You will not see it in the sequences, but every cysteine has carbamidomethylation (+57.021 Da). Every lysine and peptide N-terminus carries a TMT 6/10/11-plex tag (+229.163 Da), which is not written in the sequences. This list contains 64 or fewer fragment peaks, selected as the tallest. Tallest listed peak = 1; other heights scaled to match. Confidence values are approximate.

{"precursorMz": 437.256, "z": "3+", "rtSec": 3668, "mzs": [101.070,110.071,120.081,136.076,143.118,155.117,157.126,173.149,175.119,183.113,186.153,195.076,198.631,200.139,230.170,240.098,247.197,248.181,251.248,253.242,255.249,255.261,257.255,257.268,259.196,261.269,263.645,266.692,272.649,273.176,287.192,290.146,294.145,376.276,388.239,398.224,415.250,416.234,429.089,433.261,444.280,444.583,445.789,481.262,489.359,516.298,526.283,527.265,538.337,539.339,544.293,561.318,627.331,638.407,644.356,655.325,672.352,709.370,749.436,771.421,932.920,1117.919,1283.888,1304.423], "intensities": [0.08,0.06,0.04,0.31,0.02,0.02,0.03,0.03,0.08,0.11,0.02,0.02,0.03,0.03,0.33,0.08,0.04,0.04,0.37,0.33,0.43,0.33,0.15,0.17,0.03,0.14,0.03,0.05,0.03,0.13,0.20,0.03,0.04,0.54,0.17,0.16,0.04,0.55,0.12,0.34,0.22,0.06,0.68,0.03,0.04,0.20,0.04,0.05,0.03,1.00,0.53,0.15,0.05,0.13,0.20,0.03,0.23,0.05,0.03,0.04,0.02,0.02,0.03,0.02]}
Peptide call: GEQQVYK
How sure: very strong, 99%
Alternative assignments: n/a
Modified residues: only the fixed ones; Molecular formula: C53[13C]8H98N12[15N]2O17; Explained intensity: 50%; Bonds covered: 6 of 6; Protein: enoyl-CoA hydratase (A0A3Q2EJ81); Residues: 386-392; Organism: Cyprinodon variegatus
Matched peaks: 101.07 imm Q; 136.08 imm Y; 230.17 whole tag; 259.20 a1; 287.19 b1; 376.28 y1; 388.24 a2; 398.22 b2-18; 416.23 b2; 516.30 a3; 526.28 b3-18; 527.27 b3-17; 539.34 y2; 544.29 b3; 638.41 y3; 644.36 a4; 655.33 b4-17; 672.35 b4; 749.44 y4-17; 771.42 b5

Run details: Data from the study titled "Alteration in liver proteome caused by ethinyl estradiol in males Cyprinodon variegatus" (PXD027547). Biological source: Cyprinodon variegatus. The sample: run type: fraction series; material: liver; sex: male; TMT mix: 5 ethinyl estradiol 100 ng/L pools and 5 solvent control (DMSO) pools; time: 7 days exposure. The peptides result from digestion with trypsin. Instrument = LTQ Orbitrap Elite.